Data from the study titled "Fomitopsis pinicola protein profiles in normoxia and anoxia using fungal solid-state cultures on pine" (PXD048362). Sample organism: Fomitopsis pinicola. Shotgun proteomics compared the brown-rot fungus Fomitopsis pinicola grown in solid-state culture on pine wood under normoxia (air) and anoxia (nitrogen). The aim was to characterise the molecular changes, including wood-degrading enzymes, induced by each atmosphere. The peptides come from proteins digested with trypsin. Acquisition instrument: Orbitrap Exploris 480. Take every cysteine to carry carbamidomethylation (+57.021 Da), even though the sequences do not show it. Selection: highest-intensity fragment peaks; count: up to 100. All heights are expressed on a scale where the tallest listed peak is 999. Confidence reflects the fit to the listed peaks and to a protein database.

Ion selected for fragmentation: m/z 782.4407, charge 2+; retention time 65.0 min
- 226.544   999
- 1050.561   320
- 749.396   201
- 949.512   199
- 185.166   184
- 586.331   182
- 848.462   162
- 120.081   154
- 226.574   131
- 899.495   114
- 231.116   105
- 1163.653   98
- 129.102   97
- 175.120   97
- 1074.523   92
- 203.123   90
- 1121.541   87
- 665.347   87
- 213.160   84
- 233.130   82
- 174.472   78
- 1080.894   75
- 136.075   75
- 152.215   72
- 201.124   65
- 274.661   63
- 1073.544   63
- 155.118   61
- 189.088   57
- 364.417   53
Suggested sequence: VLSTLTTVYPINSR
P(correct): 99%
Could also be: none found
Modified residues: none | Theoretical neutral mass: 1562.8668 Da | Explained intensity: 38% | Cleavages seen: 8 of 13 | Protein: ARM repeat-containing protein (FOMPIDRAFT_148769, S8FBW6) | Protein positions: 803-816 | Observed mass: 1562.867 Da | Stretches of unproven order: V1-L2, S3-T4, P10-S13
Fragment annotation: y1 = 175.120; y5 = 586.331; y6 = 749.396; y7 = 848.462; y8 = 949.512; y9 = 1050.561; y10 = 1163.653; b2 = 213.160; a2 = 185.166; immonium Y = 136.075